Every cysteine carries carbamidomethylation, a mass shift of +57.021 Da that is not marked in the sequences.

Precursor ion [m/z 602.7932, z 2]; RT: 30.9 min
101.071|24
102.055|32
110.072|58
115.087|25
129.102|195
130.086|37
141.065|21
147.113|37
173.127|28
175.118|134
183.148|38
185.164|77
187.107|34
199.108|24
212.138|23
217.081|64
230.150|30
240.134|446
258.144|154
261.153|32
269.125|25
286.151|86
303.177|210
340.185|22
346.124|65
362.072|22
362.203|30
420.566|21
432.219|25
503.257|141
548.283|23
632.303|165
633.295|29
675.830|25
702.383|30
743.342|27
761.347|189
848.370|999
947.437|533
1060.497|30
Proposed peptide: GSIVSEEAEQR
Assignment confidence: near certain
Monoisotopic mass: 1203.5731 Da | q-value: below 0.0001
Explained peaks:
101.071|24 "immonium Q"
102.055|32 "immonium E"
110.072|58 "?"
115.087|25 "?"
129.102|195 "?"
130.086|37 "?"
141.065|21 "?"
147.113|37 "?"
173.127|28 "?"
175.118|134 "y(1)"
183.148|38 "?"
185.164|77 "?"
187.107|34 "int. VS"
199.108|24 "?"
212.138|23 "?"
217.081|64 "int. SE"
230.150|30 "a(3)"
240.134|446 "b(3)-H2O"
258.144|154 "b(3)"
261.153|32 "?"
269.125|25 "?"
286.151|86 "y(2)-NH3"
303.177|210 "y(2)"
340.185|22 "?"
346.124|65 "int. SEE"
362.072|22 "?"
362.203|30 "?"
420.566|21 "?"
432.219|25 "y(3)"
503.257|141 "y(4)"
548.283|23 "?"
632.303|165 "y(5)"
633.295|29 "?"
675.830|25 "?"
702.383|30 "?"
743.342|27 "y(6)-H2O"
761.347|189 "y(6)"
848.370|999 "y(7)"
947.437|533 "y(8)"
1060.497|30 "?"

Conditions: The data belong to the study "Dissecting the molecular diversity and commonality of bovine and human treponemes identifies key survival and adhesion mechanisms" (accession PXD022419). Conditions of this sample: material: cell pellet. The peptides come from proteins digested with trypsin. For these measurements the instrument was Q Exactive.